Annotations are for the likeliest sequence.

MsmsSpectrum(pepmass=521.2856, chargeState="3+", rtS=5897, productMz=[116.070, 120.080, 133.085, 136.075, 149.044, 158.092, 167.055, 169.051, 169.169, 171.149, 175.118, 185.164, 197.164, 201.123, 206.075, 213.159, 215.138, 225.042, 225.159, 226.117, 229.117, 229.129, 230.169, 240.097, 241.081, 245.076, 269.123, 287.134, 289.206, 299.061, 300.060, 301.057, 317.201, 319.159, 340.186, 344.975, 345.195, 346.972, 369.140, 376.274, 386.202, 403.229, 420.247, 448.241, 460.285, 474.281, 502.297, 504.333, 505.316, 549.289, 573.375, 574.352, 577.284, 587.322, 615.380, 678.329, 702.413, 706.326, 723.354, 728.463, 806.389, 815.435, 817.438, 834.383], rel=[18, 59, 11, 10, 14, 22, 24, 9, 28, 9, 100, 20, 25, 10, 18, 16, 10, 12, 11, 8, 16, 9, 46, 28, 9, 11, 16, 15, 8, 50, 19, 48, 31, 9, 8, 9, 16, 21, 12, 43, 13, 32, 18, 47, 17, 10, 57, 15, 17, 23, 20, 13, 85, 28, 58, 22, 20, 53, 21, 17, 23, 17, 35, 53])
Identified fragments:
  175.118 y1
  403.229 y3
  502.297 y4
  615.380 y5
  728.463 y6
  317.201 b1
  448.241 b2
  577.284 b3
  706.326 b4
  834.383 b5
  158.092 y1-NH3
  287.134 y2-NH3
  386.202 y3-NH3
  289.206 a1
  420.247 a2
  549.289 a3
  678.329 a4
  806.389 a5
  185.164 int LV-CO
  201.123 int VE-CO
  213.159 int LV
  229.117 int VE
  230.169 whole tag
Candidate sequences:
- (tmt)-SMEEQLLVVER | 0.99
Elemental formula: C64[13C]4H117N16[15N]O22S
Calculated mass: 1560.8384 Da
Precursor mass error: -2.2 ppm
Share of listed intensity explained: 50%
Protein: Nucleolar protein 14 (NOP14, P78316)

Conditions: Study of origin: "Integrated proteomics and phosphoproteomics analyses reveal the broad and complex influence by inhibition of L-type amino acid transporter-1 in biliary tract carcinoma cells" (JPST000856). Sample species: Homo sapiens. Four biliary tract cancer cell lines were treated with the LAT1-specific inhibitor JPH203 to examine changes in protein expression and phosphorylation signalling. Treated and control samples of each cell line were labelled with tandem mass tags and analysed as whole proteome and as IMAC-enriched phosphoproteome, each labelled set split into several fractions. Recorded for this sample: strain: KKU-213; material: biliary tract cancer cells; extract: whole proteome. Peptides were generated by digestion with trypsin. Spectra were acquired on Q Exactive.